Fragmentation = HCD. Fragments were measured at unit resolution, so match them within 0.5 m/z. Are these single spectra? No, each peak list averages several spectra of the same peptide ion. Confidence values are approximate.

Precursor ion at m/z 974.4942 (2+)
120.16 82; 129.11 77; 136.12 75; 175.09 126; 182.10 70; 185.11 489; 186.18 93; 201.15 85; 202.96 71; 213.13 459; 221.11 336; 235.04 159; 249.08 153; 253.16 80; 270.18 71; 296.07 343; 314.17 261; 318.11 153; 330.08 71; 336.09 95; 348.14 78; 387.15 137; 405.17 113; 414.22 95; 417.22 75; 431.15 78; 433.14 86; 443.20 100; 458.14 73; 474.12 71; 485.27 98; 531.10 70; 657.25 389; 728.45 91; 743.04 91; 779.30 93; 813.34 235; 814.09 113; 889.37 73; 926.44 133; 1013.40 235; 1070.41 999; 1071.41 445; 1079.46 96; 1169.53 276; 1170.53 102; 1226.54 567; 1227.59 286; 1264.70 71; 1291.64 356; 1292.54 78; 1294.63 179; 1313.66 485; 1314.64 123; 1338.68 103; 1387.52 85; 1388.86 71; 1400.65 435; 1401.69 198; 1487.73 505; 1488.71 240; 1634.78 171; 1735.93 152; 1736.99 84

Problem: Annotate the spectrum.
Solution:
imm. F 120.16
imm. Y 136.12
y1 182.10
a2 185.11
b2 213.13
y2-H2O 235.04
y2 253.16
b3-H2O 296.07
b3 314.17
b4-H2O 443.20
y4-H2O 485.27
y6 657.25
b8 779.30
y7 813.34
y8 926.44
y9 1013.40
y10 1070.41
y10 13C 1071.41
y11 1169.53
y11 13C 1170.53
y12 1226.54
y12 13C 1227.59
b13 1291.64
b13 13C 1292.54
y13 1313.66
y13 13C 1314.64
b14 1388.86
y14 1400.65
y14 13C 1401.69
y15 1487.73
y15 13C 1488.71
y16 1634.78
y17 1735.93
y17 13C 1736.99

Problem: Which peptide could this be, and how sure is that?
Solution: IVTFSSSGVGSLRPGYSAY
Match probability: 0.99

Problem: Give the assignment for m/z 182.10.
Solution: m/z 182.10 is assigned as y1, that is, the last residue (Y), charge 1+.

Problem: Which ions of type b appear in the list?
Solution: b2, b3, b8, b13 and b14.

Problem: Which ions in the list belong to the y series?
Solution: y1, y2, y6, y7, y8, y9, y10, y11, y12, y13, y14, y15, y16 and y17.

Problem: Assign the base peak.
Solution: m/z 1070.41, ion y10, the last 10 residues (GSLRPGYSAY), charge 1+.